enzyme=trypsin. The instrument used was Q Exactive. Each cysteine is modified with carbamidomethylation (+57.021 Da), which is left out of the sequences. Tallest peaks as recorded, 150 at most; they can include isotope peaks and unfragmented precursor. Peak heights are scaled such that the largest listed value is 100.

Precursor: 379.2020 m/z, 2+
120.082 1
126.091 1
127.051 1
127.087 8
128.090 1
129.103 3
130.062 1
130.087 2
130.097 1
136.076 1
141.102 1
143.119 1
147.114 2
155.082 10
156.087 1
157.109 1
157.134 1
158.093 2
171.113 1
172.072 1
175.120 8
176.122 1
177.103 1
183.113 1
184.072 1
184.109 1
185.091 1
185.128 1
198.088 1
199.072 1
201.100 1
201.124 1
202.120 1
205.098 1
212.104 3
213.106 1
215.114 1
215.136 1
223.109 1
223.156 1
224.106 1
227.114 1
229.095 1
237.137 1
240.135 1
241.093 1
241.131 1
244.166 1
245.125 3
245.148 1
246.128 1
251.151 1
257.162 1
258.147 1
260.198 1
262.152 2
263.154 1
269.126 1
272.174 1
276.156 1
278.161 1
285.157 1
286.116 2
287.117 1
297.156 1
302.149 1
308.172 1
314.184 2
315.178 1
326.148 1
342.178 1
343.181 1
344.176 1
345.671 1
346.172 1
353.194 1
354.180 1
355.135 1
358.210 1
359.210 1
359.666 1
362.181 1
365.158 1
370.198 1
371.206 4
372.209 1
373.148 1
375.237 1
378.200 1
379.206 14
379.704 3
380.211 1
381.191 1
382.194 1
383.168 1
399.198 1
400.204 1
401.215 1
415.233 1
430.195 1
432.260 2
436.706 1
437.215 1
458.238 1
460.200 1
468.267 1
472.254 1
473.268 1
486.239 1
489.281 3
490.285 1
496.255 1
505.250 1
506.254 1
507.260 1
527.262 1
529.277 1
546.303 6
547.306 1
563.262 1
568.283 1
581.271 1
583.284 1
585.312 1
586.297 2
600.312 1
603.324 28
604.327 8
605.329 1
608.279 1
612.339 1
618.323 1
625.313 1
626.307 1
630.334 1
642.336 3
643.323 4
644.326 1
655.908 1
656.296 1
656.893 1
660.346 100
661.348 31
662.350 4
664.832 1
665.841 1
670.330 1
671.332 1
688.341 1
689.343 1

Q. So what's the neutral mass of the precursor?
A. 756.389 Da, i.e. (m/z − 1.00728) × 2.

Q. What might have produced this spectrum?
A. PGGGGGISR
Confidence: near certain, 99%
Runners-up: none in contention

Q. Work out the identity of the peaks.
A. {"660.346": "y8", "661.348": "y8 isotope", "603.324": "y7", "379.206": "p 2+", "155.082": "b2", "175.120": "y1", "604.327": "y7 isotope", "127.087": "a2", "546.303": "y6", "662.350": "y8 2nd isotope", "643.323": "y8-NH3", "489.281": "y5", "212.104": "b3", "642.336": "y8-H2O", "379.704": "p 2+ isotope", "245.125": "y2-NH3", "158.093": "y1-NH3", "262.152": "y2", "432.260": "y4", "586.297": "y7-NH3", "547.306": "y6 isotope", "229.095": "internal GGGG", "644.326": "y8-NH3 isotope", "605.329": "y7 2nd isotope", "269.126": "b4", "585.312": "y7-H2O", "375.237": "y3", "490.285": "y5 isotope", "383.168": "b6", "201.124": "internal IS", "529.277": "y6-NH3", "156.087": "b2 isotope", "176.122": "y1 isotope", "240.135": "internal GIS-H2O", "358.210": "y3-NH3", "184.109": "a3", "157.109": "y1-H2O", "415.233": "y4-NH3", "258.147": "internal GIS", "472.254": "y5-NH3", "263.154": "y2 isotope", "326.148": "b5", "128.090": "a2 isotope", "171.113": "internal GI", "172.072": "internal GGG", "370.198": "p-H2O 2+", "365.158": "b6-H2O", "213.106": "b3 isotope", "143.119": "internal GI-CO", "241.131": "a4", "183.113": "internal IS-H2O", "496.255": "b7", "285.157": "internal GGGI", "583.284": "b8", "246.128": "y2-NH3 isotope", "359.210": "y3-NH3 isotope"}